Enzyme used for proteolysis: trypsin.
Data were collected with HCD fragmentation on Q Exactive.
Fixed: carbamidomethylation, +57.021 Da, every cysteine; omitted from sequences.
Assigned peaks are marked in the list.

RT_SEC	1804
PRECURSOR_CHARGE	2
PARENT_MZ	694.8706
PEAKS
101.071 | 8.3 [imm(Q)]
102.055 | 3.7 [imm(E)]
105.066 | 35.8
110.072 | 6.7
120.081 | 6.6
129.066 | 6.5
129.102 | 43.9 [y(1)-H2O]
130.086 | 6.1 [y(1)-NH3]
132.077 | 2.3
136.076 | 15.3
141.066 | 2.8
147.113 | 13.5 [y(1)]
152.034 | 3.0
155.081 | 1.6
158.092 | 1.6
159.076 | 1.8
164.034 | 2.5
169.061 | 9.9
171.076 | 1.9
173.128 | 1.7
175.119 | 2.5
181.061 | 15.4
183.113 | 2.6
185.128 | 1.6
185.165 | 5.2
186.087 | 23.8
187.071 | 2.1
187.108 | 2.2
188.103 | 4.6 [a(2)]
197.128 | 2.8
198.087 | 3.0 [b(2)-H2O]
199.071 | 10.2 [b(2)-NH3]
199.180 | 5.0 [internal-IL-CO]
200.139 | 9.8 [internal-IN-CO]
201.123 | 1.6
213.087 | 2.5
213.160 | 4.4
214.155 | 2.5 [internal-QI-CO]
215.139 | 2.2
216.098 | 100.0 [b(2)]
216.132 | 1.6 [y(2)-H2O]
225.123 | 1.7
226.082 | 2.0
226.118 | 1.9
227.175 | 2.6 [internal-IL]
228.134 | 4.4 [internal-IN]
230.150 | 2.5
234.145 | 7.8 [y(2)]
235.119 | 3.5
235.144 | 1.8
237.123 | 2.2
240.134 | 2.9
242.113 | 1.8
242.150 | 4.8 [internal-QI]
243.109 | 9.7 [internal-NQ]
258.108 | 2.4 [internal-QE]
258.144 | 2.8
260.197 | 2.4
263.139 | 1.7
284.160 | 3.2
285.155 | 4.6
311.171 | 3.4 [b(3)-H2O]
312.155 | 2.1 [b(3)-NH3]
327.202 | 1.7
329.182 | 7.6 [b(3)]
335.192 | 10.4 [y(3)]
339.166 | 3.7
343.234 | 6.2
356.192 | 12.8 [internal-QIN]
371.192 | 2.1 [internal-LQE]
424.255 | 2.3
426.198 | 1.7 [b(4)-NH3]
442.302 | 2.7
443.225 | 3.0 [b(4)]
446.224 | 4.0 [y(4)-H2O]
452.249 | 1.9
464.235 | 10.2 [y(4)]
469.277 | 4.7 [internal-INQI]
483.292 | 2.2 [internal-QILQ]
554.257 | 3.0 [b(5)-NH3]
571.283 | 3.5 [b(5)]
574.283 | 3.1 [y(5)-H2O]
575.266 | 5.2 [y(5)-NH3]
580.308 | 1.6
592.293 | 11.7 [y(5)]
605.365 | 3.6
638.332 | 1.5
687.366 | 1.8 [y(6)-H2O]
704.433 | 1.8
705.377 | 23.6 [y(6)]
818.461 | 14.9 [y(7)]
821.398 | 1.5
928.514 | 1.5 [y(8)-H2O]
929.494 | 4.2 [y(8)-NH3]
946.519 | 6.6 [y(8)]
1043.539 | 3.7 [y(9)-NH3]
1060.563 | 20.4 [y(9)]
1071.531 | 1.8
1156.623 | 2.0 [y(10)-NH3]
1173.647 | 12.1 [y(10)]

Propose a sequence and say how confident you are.
SQINQILQETSK
Match probability: 99%
Competing matches: -

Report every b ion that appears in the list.
b2, b3, b4 and b5.

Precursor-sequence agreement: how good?
The theoretical m/z is 694.8726, which gives an error of -2.9 ppm.

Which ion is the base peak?
The signal at m/z 216.098 is annotated b(2): the first 2 residues (SQ), charge 1+.

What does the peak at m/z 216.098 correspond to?
At m/z 216.098 the ion is b(2), which denotes the first 2 residues (SQ), charge 1+.